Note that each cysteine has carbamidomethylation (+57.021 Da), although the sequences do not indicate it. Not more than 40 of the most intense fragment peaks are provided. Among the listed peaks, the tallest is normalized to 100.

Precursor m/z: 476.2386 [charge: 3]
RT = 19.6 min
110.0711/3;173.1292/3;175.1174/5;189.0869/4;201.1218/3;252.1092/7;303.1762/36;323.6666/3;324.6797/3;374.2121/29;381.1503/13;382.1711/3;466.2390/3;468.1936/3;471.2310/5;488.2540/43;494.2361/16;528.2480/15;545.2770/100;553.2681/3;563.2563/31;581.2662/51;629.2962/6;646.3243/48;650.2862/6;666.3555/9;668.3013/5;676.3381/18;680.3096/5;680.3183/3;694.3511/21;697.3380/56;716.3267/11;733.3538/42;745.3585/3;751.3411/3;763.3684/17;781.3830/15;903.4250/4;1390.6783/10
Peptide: GGHELSLSTGNAGAR (high)
Modified residues: none
Explained intensity: 84%
Bonds covered: 11 of 14
Order not shown by the fragments: G1-H3, G13-A14
Identified fragments: immonium H at 110.0711, internal-LS-CO at 173.1292, y1+ at 175.1174, internal-ST at 189.0869, internal-LS at 201.1218, b3+ at 252.1092, y3+ at 303.1762, y7++ at 323.6666, y4+ at 374.2121, b4+ at 381.1503, a5+ at 466.2390, y5-NH3+ at 471.2310, y5+ at 488.2540, b5+ at 494.2361, y6-NH3+ at 528.2480, y6+ at 545.2770, a6+ at 553.2681, b6-H2O+ at 563.2563, b6+ at 581.2662, y7-NH3+ at 629.2962, y7+ at 646.3243, a7+ at 666.3555, b7-H2O+ at 676.3381, b7+ at 694.3511, y8-NH3+ at 716.3267, y8+ at 733.3538, b8-H2O+ at 763.3684, b8+ at 781.3830

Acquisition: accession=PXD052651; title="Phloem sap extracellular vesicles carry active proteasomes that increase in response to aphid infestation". Organism: Cucumis melo var. momordica. The study characterises the proteome of extracellular vesicles isolated from melon phloem sap and asks how it changes in response to aphid infestation. Vesicle samples from aphid-infested and non-infested plants were analysed; each run holds two pooled samples, with two runs per condition. Sample details: material: phloem sap extracellular vesicles. The protease here was trypsin. For these measurements the instrument was TripleTOF 5600.